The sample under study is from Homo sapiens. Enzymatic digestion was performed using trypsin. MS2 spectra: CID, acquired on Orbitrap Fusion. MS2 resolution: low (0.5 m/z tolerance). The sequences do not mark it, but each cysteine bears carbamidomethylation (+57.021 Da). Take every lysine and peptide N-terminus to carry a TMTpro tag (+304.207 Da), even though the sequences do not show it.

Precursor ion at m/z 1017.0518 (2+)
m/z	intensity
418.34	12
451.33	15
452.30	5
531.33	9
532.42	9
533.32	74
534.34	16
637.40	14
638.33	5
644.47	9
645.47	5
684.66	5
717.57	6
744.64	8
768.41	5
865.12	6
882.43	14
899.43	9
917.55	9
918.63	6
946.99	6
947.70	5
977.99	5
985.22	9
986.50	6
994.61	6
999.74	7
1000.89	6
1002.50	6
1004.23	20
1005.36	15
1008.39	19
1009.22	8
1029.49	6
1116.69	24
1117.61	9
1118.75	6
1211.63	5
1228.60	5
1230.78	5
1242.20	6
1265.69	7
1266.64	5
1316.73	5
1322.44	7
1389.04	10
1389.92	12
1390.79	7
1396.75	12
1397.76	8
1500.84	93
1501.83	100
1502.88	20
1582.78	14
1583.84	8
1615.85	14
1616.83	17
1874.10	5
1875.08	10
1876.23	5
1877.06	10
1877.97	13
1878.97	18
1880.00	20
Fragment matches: 1501.83 y10 isotope | 1500.84 y10 | 533.32 b2 | 1116.69 y6 | 1008.39 prec-H2O++ | 1616.83 y11 isotope | 534.34 b2 isotope | 451.33 y1 | 1582.78 b11 | 882.43 y4 | 637.40 y2 | 1615.85 y11 | 1396.75 b10 | 418.34 b1 | 917.55 b6 | 1117.61 y6 isotope | 1397.76 b10 isotope | 1583.84 b11 isotope | 1265.69 b9 | 918.63 b6 isotope | 717.57 b4 | 986.50 b7-H2O | 1029.49 y5 | 638.33 y2 isotope | 768.41 y3 | 452.30 y1 isotope | 1266.64 b9 isotope | 1211.63 y7-H2O | 1316.73 y8
Sequence: IDPSSLSFNMWK
How sure: 0.99
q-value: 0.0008
Protein: Scavenger receptor class B member 1 (SCARB1, Q8WTV0)
Residues the ladder does not order: P3-S4, S5-L6